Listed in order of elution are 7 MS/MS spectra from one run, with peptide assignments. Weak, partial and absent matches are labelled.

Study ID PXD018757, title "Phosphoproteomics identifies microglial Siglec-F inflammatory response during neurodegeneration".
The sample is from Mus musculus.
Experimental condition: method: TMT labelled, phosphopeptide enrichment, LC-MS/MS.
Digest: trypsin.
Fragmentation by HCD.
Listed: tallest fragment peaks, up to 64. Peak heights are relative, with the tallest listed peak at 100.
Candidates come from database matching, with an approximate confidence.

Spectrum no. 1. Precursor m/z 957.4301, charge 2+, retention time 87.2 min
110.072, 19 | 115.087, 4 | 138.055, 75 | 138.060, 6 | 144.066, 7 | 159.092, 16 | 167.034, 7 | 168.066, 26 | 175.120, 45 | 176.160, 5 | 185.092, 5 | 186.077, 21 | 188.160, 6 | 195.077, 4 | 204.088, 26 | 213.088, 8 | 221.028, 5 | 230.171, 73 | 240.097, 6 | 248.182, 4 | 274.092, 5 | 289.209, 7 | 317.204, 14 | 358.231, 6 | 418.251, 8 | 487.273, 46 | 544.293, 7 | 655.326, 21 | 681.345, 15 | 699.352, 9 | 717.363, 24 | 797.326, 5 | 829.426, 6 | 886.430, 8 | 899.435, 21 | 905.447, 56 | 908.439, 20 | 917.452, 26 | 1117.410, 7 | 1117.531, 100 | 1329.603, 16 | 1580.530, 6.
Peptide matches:
1. (+229.16)-STS(+79.97)PDPDWSSQLER [0.90]
Protein: Synaptopodin-2 (Synpo2, Q91YE8); Residues the ladder does not order: P4-D5, P6-D7, W8-E13
Identified fragments:
110.072, 19 unknown | 115.087, 4 unknown | 138.055, 75 unknown | 138.060, 6 unknown | 144.066, 7 unknown | 159.092, 16 Imm-W | 167.034, 7 unknown | 168.066, 26 unknown | 175.120, 45 y1 | 176.160, 5 unknown | 185.092, 5 PD-CO internal | 186.077, 21 unknown | 188.160, 6 unknown | 195.077, 4 unknown | 204.088, 26 unknown | 213.088, 8 PD internal | 221.028, 5 unknown | 230.171, 73 tag ion | 240.097, 6 unknown | 248.182, 4 unknown | 274.092, 5 unknown | 289.209, 7 a1 | 317.204, 14 b1 | 358.231, 6 unknown | 418.251, 8 b2 | 487.273, 46 b3-H3PO4 | 544.293, 7 unknown | 655.326, 21 unknown | 681.345, 15 unknown | 699.352, 9 b5-H3PO4 | 717.363, 24 unknown | 797.326, 5 b5 | 829.426, 6 unknown | 886.430, 8 unknown | 899.435, 21 unknown | 905.447, 56 y7 | 908.439, 20 prec-H3PO4++ | 917.452, 26 unknown | 1117.410, 7 unknown | 1117.531, 100 y9 | 1329.603, 16 y11 | 1580.530, 6 unknown.

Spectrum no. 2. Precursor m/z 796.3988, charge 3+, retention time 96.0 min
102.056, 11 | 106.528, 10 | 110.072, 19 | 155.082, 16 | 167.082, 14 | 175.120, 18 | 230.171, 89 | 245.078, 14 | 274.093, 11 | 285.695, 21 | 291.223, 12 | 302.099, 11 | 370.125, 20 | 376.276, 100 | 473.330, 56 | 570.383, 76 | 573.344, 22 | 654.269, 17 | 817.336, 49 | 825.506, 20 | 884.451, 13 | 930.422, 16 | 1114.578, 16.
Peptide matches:
1. (+229.16)-S(+79.97)QEYLLDEGM(+15.99)APGTPPK(+229.16) [0.45]
2. (+229.16)-SQEY(+79.97)LLDEGM(+15.99)APGTPPK(+229.16) [0.40]
Protein: Caskin-1 (Caskin1, Q6P9K8)
Identified fragments, assuming the first:
102.056, 11 Imm-E | 106.528, 10 unknown | 110.072, 19 unknown | 155.082, 16 PG internal | 167.082, 14 unknown | 175.120, 18 unknown | 230.171, 89 tag ion | 245.078, 14 DE internal | 274.093, 11 unknown | 285.695, 21 y3++ | 291.223, 12 unknown | 302.099, 11 DEG internal | 370.125, 20 unknown | 376.276, 100 y1 | 473.330, 56 y2 | 570.383, 76 y3 | 573.344, 22 unknown | 654.269, 17 b3 | 817.336, 49 b4 | 825.506, 20 y6 | 884.451, 13 unknown | 930.422, 16 b5 | 1114.578, 16 unknown.

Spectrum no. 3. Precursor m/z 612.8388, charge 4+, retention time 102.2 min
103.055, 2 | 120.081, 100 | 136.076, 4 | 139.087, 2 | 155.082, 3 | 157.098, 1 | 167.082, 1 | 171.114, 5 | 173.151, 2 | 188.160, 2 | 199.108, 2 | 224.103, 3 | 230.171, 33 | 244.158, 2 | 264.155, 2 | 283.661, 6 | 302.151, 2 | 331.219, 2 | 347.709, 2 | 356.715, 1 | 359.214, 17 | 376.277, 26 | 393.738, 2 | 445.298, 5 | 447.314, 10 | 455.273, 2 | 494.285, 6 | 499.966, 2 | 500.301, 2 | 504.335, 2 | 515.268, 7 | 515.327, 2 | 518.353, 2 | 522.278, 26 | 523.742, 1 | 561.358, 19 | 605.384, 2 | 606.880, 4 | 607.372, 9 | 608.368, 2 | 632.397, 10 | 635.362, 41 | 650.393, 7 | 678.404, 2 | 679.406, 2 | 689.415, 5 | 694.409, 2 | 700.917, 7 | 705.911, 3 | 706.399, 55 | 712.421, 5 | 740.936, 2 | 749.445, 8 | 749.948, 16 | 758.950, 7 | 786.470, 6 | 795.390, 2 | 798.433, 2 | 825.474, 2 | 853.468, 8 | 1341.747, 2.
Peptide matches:
1. (+229.16)-EYLAFPTSK(+229.16)S(+79.97)PGAGQK(+229.16) [0.95]
Protein: Sphingomyelin phosphodiesterase 3 (Smpd3, Q9JJY3); Residues the ladder does not order: P6-S10
Identified fragments:
103.055, 2 unknown | 120.081, 100 Imm-F | 136.076, 4 Imm-Y | 139.087, 2 unknown | 155.082, 3 PG internal | 157.098, 1 unknown | 167.082, 1 unknown | 171.114, 5 PT-CO internal | 173.151, 2 unknown | 188.160, 2 unknown | 199.108, 2 PT internal | 224.103, 3 unknown | 230.171, 33 tag ion | 244.158, 2 y2-NH3++ | 264.155, 2 unknown | 283.661, 6 unknown | 302.151, 2 unknown | 331.219, 2 a1 | 347.709, 2 unknown | 356.715, 1 unknown | 359.214, 17 b1 | 376.277, 26 y1 | 393.738, 2 y6++ | 445.298, 5 SK(+229.16) internal | 447.314, 10 unknown | 455.273, 2 unknown | 494.285, 6 a2 | 499.966, 2 unknown | 500.301, 2 unknown | 504.335, 2 y2 | 515.268, 7 unknown | 515.327, 2 unknown | 518.353, 2 unknown | 522.278, 26 b2 | 523.742, 1 unknown | 561.358, 19 y3 | 605.384, 2 unknown | 606.880, 4 y8-H3PO4++ | 607.372, 9 a3 | 608.368, 2 unknown | 632.397, 10 y4 | 635.362, 41 b3 | 650.393, 7 y9-H3PO4++ | 678.404, 2 a4 | 679.406, 2 unknown | 689.415, 5 y5 | 694.409, 2 unknown | 700.917, 7 y10-H3PO4++ | 705.911, 3 unknown | 706.399, 55 b4 | 712.421, 5 unknown | 740.936, 2 unknown | 749.445, 8 y11-H3PO4++ | 749.948, 16 unknown | 758.950, 7 unknown | 786.470, 6 y6 | 795.390, 2 unknown | 798.433, 2 y11++ | 825.474, 2 a5 | 853.468, 8 b5 | 1341.747, 2 unknown.

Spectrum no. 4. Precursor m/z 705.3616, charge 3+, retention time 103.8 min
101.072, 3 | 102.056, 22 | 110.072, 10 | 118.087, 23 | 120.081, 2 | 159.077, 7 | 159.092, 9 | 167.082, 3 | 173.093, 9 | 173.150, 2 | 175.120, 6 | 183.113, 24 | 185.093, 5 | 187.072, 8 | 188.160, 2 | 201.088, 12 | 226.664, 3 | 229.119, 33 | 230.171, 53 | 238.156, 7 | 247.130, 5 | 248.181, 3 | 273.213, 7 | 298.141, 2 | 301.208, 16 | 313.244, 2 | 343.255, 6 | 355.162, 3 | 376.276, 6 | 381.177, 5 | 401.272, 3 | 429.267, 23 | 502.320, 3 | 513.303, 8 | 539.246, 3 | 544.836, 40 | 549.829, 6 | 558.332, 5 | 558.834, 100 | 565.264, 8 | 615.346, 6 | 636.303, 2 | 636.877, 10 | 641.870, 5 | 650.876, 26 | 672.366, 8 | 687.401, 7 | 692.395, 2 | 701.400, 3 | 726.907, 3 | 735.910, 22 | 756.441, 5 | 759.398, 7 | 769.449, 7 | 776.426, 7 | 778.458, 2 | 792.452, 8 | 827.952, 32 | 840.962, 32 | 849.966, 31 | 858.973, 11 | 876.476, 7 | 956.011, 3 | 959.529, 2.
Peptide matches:
1. (+229.16)-AQWGSK(+229.16)PSTS(+79.97)LDAEV [0.40]
2. (+229.16)-AQWGSK(+229.16)PS(+79.97)TSLDAEV [0.30]
3. (+229.16)-AQWGSK(+229.16)PST(+79.97)SLDAEV [0.25]
Protein: Ladinin-1 (Lad1, P57016)
Identified fragments, assuming the first:
101.072, 3 Imm-Q | 102.056, 22 Imm-E | 110.072, 10 unknown | 118.087, 23 y1 | 120.081, 2 unknown | 159.077, 7 DA-CO internal | 159.092, 9 Imm-W | 167.082, 3 PS-H2O internal | 173.093, 9 AE-CO internal | 173.150, 2 unknown | 175.120, 6 unknown | 183.113, 24 unknown | 185.093, 5 PS internal | 187.072, 8 DA internal | 188.160, 2 unknown | 201.088, 12 AE internal | 226.664, 3 unknown | 229.119, 33 y2-H2O | 230.171, 53 tag ion | 238.156, 7 unknown | 247.130, 5 y2 | 248.181, 3 unknown | 273.213, 7 a1 | 298.141, 2 unknown | 301.208, 16 b1 | 313.244, 2 unknown | 343.255, 6 unknown | 355.162, 3 unknown | 376.276, 6 unknown | 381.177, 5 unknown | 401.272, 3 a2 | 429.267, 23 b2 | 502.320, 3 GSK(+229.16) internal | 513.303, 8 unknown | 539.246, 3 unknown | 544.836, 40 unknown | 549.829, 6 b6-H2O++ | 558.332, 5 unknown | 558.834, 100 b6++ | 565.264, 8 unknown | 615.346, 6 b3 | 636.303, 2 unknown | 636.877, 10 unknown | 641.870, 5 b8-H2O++ | 650.876, 26 b8++ | 672.366, 8 b4 | 687.401, 7 unknown | 692.395, 2 b9-H2O++ | 701.400, 3 b9++ | 726.907, 3 unknown | 735.910, 22 b10-H3PO4++ | 756.441, 5 unknown | 759.398, 7 b5 | 769.449, 7 unknown | 776.426, 7 unknown | 778.458, 2 unknown | 792.452, 8 b11-H3PO4++ | 827.952, 32 unknown | 840.962, 32 unknown | 849.966, 31 b12-H3PO4++ | 858.973, 11 unknown | 876.476, 7 unknown | 956.011, 3 unknown | 959.529, 2 unknown.

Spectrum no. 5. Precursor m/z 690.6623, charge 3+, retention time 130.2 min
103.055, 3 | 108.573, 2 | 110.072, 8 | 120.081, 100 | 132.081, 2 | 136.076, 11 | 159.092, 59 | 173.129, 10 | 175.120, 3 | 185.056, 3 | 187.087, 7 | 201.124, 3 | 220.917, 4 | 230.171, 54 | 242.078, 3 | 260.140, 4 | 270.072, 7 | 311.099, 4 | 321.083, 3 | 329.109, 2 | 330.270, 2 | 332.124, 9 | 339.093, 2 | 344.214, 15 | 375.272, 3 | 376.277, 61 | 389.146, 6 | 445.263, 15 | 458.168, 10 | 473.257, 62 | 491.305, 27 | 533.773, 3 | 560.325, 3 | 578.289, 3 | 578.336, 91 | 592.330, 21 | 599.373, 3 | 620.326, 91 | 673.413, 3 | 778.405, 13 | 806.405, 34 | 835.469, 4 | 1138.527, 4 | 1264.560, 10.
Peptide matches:
1. (+229.16)-NEFWFS(+79.97)DGSLSDK(+229.16) [0.90]
2. (+229.16)-NEFWFSDGS(+79.97)LSDK(+229.16) [0.10]
Protein: Signal-induced proliferation-associated 1-like protein 2 (Sipa1l2, Q80TE4); Residues the ladder does not order: F5-D7, G8-L10
Identified fragments, assuming the first:
103.055, 3 unknown | 108.573, 2 unknown | 110.072, 8 unknown | 120.081, 100 Imm-F | 132.081, 2 unknown | 136.076, 11 unknown | 159.092, 59 Imm-W | 173.129, 10 SL-CO internal | 175.120, 3 unknown | 185.056, 3 unknown | 187.087, 7 unknown | 201.124, 3 SL internal | 220.917, 4 unknown | 230.171, 54 tag ion | 242.078, 3 unknown | 260.140, 4 unknown | 270.072, 7 unknown | 311.099, 4 unknown | 321.083, 3 unknown | 329.109, 2 unknown | 330.270, 2 unknown | 332.124, 9 unknown | 339.093, 2 unknown | 344.214, 15 b1 | 375.272, 3 unknown | 376.277, 61 y1 | 389.146, 6 unknown | 445.263, 15 a2 | 458.168, 10 unknown | 473.257, 62 b2 | 491.305, 27 y2 | 533.773, 3 unknown | 560.325, 3 y3-H2O | 578.289, 3 unknown | 578.336, 91 y3 | 592.330, 21 a3 | 599.373, 3 unknown | 620.326, 91 b3 | 673.413, 3 y4-H2O | 778.405, 13 a4 | 806.405, 34 b4 | 835.469, 4 y6 | 1138.527, 4 unknown | 1264.560, 10 y9.

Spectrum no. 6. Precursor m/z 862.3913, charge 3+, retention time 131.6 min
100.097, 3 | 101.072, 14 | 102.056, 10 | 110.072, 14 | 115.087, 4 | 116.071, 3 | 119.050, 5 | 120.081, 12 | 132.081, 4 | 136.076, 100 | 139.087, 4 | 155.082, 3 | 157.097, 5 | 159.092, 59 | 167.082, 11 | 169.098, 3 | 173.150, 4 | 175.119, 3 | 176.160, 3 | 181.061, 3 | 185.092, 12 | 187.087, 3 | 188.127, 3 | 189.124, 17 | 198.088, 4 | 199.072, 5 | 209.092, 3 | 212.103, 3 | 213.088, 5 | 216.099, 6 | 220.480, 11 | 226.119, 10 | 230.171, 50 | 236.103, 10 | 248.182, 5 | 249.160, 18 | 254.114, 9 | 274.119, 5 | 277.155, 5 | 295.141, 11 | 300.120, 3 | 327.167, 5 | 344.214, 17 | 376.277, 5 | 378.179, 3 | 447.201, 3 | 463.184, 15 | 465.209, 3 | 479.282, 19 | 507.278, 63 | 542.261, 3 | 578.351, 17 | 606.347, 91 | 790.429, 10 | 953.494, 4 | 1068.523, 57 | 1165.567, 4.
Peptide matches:
1. (+229.16)-NYVPSYDPSS(+79.97)PQTSQSWYLG [0.55]
2. (+229.16)-NYVPSYDPSSPQTSQS(+79.97)WYLG [0.10]
3. (+229.16)-NYVPSYDPS(+79.97)SPQTSQSWYLG [0.10]
4. (+229.16)-NYVPSYDPSSPQTS(+79.97)QSWYLG [0.05]
5. other [0.20]
Identified fragments, assuming the first:
100.097, 3 unknown | 101.072, 14 Imm-Q | 102.056, 10 unknown | 110.072, 14 unknown | 115.087, 4 unknown | 116.071, 3 unknown | 119.050, 5 unknown | 120.081, 12 unknown | 132.081, 4 unknown | 136.076, 100 Imm-Y | 139.087, 4 unknown | 155.082, 3 unknown | 157.097, 5 PS-CO internal | 159.092, 59 Imm-W | 167.082, 11 PS-H2O internal | 169.098, 3 unknown | 173.150, 4 unknown | 175.119, 3 unknown | 176.160, 3 unknown | 181.061, 3 unknown | 185.092, 12 PS internal | 187.087, 3 unknown | 188.127, 3 unknown | 189.124, 17 y2 | 198.088, 4 SQ-H2O internal | 199.072, 5 unknown | 209.092, 3 unknown | 212.103, 3 unknown | 213.088, 5 DP internal | 216.099, 6 SQ internal | 220.480, 11 unknown | 226.119, 10 PQ internal | 230.171, 50 tag ion | 236.103, 10 unknown | 248.182, 5 unknown | 249.160, 18 YL-CO internal | 254.114, 9 unknown | 274.119, 5 SW internal | 277.155, 5 YL internal | 295.141, 11 unknown | 300.120, 3 DPS internal | 327.167, 5 PQT internal | 344.214, 17 b1 | 376.277, 5 unknown | 378.179, 3 unknown | 447.201, 3 unknown | 463.184, 15 PSYD internal | 465.209, 3 unknown | 479.282, 19 a2 | 507.278, 63 b2 | 542.261, 3 PQTSQ internal | 578.351, 17 a3 | 606.347, 91 b3 | 790.429, 10 b5 | 953.494, 4 b6 | 1068.523, 57 b7 | 1165.567, 4 b8.

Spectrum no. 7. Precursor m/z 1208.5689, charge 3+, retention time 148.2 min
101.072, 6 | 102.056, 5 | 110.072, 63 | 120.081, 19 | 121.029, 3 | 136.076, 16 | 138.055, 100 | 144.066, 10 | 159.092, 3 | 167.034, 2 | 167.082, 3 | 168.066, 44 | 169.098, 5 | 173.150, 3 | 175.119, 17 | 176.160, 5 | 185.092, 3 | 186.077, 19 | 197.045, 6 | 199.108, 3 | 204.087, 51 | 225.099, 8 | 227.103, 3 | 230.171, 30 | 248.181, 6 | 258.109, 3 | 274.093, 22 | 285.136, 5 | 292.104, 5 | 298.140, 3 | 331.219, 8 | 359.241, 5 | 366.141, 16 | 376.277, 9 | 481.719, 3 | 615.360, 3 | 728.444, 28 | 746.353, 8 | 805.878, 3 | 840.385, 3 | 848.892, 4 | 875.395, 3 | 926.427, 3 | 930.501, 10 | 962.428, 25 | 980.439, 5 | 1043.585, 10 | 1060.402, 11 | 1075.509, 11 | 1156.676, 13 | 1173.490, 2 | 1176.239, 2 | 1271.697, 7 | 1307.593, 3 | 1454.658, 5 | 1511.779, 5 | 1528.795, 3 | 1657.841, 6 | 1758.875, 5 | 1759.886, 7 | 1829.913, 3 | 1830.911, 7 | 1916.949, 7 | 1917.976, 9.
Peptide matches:
1. (+229.16)-TSSGS(+79.97)DTDIYSFHSATEQEDLLSDIQQAIR [0.40]
2. (+229.16)-TS(+79.97)SGSDTDIYSFHSATEQEDLLSDIQQAIR [0.20]
3. (+229.16)-TSS(+79.97)GSDTDIYSFHSATEQEDLLSDIQQAIR [0.20]
4. (+229.16)-TSSGSDT(+79.97)DIYSFHSATEQEDLLSDIQQAIR [0.15]
Protein: Formin-2 (Fmn2, Q9JL04)
Identified fragments, assuming the first:
101.072, 6 Imm-Q | 102.056, 5 Imm-E | 110.072, 63 Imm-H | 120.081, 19 Imm-F | 121.029, 3 unknown | 136.076, 16 Imm-Y | 138.055, 100 unknown | 144.066, 10 unknown | 159.092, 3 unknown | 167.034, 2 unknown | 167.082, 3 unknown | 168.066, 44 unknown | 169.098, 5 unknown | 173.150, 3 unknown | 175.119, 17 y1 | 176.160, 5 unknown | 185.092, 3 unknown | 186.077, 19 unknown | 197.045, 6 unknown | 199.108, 3 unknown | 204.087, 51 unknown | 225.099, 8 HS internal | 227.103, 3 unknown | 230.171, 30 tag ion | 248.181, 6 unknown | 258.109, 3 EQ internal | 274.093, 22 unknown | 285.136, 5 FH internal | 292.104, 5 unknown | 298.140, 3 unknown | 331.219, 8 b1 | 359.241, 5 y3 | 366.141, 16 unknown | 376.277, 9 unknown | 481.719, 3 unknown | 615.360, 3 y5 | 728.444, 28 y6 | 746.353, 8 b6-H3PO4 | 805.878, 3 unknown | 840.385, 3 unknown | 848.892, 4 b14-H3PO4++ | 875.395, 3 unknown | 926.427, 3 unknown | 930.501, 10 y8 | 962.428, 25 b8-H3PO4 | 980.439, 5 unknown | 1043.585, 10 y9 | 1060.402, 11 b8 | 1075.509, 11 b9-H3PO4 | 1156.676, 13 y10 | 1173.490, 2 b9 | 1176.239, 2 unknown | 1271.697, 7 y11 | 1307.593, 3 unknown | 1454.658, 5 unknown | 1511.779, 5 y13-NH3 | 1528.795, 3 y13 | 1657.841, 6 y14 | 1758.875, 5 y15 | 1759.886, 7 y15 iso1 | 1829.913, 3 y16 | 1830.911, 7 y16 iso1 | 1916.949, 7 y17 | 1917.976, 9 unknown.